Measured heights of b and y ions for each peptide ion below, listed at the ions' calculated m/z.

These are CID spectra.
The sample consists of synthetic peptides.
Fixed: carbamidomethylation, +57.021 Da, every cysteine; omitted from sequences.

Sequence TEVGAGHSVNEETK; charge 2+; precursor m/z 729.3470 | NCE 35
231.098 6 b2+
248.160 11 y2+
330.166 2 b3+
377.203 3 y3+
387.187 2 b4+
458.225 3 b5+
472.228 3 y8++
500.738 4 y9++
506.246 6 y4+
536.257 4 y10++
541.249 1 b11++
564.768 36 y11++
605.770 18 b12++
614.302 100 y12++
620.289 18 y5+
652.305 17 b7+
656.294 1 b13++
678.823 2 y13++
719.357 9 y6+
739.337 4 b8+
806.389 43 y7+
838.405 11 b9+
943.448 28 y8+
952.448 7 b10+
1000.469 50 y9+
1071.506 11 y10+
1081.491 12 b11+
1128.528 34 y11+
1210.533 36 b12+
1227.596 12 y12+
1311.581 7 b13+

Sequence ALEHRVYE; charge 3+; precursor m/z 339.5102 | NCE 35
148.060 18 y1+
185.128 25 b2+
226.119 3 b4++
304.169 10 b5++
311.124 8 y2+
314.171 1 b3+
352.180 4 y5++
353.703 17 b6++
410.192 3 y3+
416.701 100 y6++
435.235 87 b7++
451.230 7 b4+
473.243 94 y7++
566.293 1 y4+
706.399 3 b6+

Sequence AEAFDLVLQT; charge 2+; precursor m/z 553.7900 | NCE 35
201.087 4 b2+
248.124 9 y2+
272.124 4 b3+
361.208 54 y3+
419.193 8 b4+
460.277 69 y4+
534.219 15 b5+
573.361 7 y5+
647.304 86 b6+
688.388 10 y6+
746.372 100 b7+
835.456 3 y7+
859.456 22 b8+
906.493 3 y8+
987.515 24 b9+

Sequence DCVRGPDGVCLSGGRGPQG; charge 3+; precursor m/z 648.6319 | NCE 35
276.065 5 b2+
286.151 1 y6++
294.632 2 b5++
301.151 7 y3+
314.662 1 y7++
343.158 3 b6++
358.172 17 y4+
375.133 2 b3+
400.671 5 b7++
414.720 14 y9++
429.182 5 b8++
478.716 15 b9++
494.735 24 y10++
514.273 10 y5+
531.234 9 b4+
544.269 5 y11++
558.732 29 b10++
571.295 30 y6+
572.780 16 y12++
588.256 8 b5+
615.274 100 b11++
628.316 86 y7+
630.294 62 y13++
658.790 34 b12++
678.820 17 y14++
685.309 3 b6+
687.300 24 b13++
707.331 8 y15++
715.348 82 y8+
785.381 13 y16++
793.862 70 b15++
800.336 7 b7+
822.372 33 b16++
828.432 24 y9+
834.915 9 y17++
857.357 11 b8+
870.899 13 b17++
914.931 2 y18++
934.928 3 b18++
956.425 24 b9+
988.463 15 y10+
1087.531 1 y11+
1116.456 7 b10+
1229.540 3 b11+

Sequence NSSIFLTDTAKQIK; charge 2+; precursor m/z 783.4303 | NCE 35
260.197 4 y2+
289.114 3 b3+
388.255 12 y3+
402.198 4 b4+
452.759 4 y8++
509.301 3 y9++
516.350 10 y4+
549.267 9 b5+
582.835 20 y10++
587.388 14 y5+
589.806 7 b11++
639.377 35 y11++
653.836 7 b12++
662.351 13 b6+
682.893 49 y12++
688.435 62 y6+
710.378 10 b13++
726.409 41 y13++
763.398 14 b7+
803.462 30 y7+
878.425 10 b8+
904.510 93 y8+
979.473 6 b9+
1017.594 67 y9+
1050.510 7 b10+
1164.662 100 y10+
1178.605 4 b11+
1277.746 14 y11+
1306.664 20 b12+
1364.778 7 y12+
1419.748 26 b13+

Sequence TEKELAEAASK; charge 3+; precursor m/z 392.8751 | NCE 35
147.113 2 y1+
188.613 8 y4++
231.098 17 b2+
234.145 8 y2+
244.621 10 b4++
253.134 4 y5++
288.653 8 y6++
301.163 4 b5++
305.182 17 y3+
336.682 38 b6++
345.195 6 y7++
376.219 100 y4+
401.203 10 b7++
436.722 12 b8++
472.240 23 b9++
473.764 69 y9++
488.235 23 b4+
505.262 48 y5+
515.756 2 b10++
538.285 17 y10++
576.299 8 y6+
601.319 8 b5+
672.356 15 b6+

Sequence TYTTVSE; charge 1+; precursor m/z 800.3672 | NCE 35
265.118 4 b2+
334.161 2 y3+
366.166 5 b3+
435.209 7 y4+
467.214 5 b4+
536.256 21 y5+
566.282 100 b5+
653.314 23 b6+

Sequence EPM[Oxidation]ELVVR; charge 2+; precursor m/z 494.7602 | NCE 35
175.119 34 y1+
274.187 100 y2+
373.256 62 y3+
374.138 12 b3+
381.713 32 y6++
430.239 5 y7++
486.340 93 y4+
615.382 12 y5+
616.265 7 b5+
715.333 11 b6+
762.418 2 y6+

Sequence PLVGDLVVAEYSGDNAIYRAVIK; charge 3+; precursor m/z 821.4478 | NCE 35
310.213 2 b3+
482.261 4 b5+
524.319 4 y9++
595.345 2 b6+
653.859 1 y12++
694.413 4 b7+
735.391 5 y13++
749.467 2 y6+
793.482 4 b8+
799.912 5 y14++
835.431 9 y15++
884.965 23 y16++
934.499 19 y17++
991.041 15 y18++
993.562 1 b10+
1047.631 4 y9+
1048.555 11 y19++
1052.539 2 b20++
1077.066 58 y20++
1102.073 2 b21++
1126.600 100 y21++
1183.142 10 y22++